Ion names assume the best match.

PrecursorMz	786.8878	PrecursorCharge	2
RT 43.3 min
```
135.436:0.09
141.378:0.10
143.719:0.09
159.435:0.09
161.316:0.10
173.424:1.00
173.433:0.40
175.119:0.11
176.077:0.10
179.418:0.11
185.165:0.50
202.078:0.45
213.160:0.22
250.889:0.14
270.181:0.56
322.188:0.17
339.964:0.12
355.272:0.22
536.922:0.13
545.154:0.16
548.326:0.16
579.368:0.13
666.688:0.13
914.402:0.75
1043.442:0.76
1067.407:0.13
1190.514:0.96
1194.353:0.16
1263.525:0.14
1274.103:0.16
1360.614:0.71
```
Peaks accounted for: y1 175.12; y2 322.19; y7 914.40; y8 1043.44; y9 1190.51; y11 1360.61; b2 213.16; b3 270.18; a2 185.17
Match: VLGLFEGNEYEFR - confident, 99%
Modifications: none
Calculated monoisotopic mass: 1571.7620 Da
Mass error: -0.6 ppm
Cleavages seen: 7 of 12
Observed mass: 1571.761 Da
Stretches of unproven order: V1-L2, G7-E11

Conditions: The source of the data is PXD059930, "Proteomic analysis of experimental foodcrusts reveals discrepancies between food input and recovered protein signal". Protease used: trypsin. Fragment spectra were generated by HCD and measured on Orbitrap Fusion.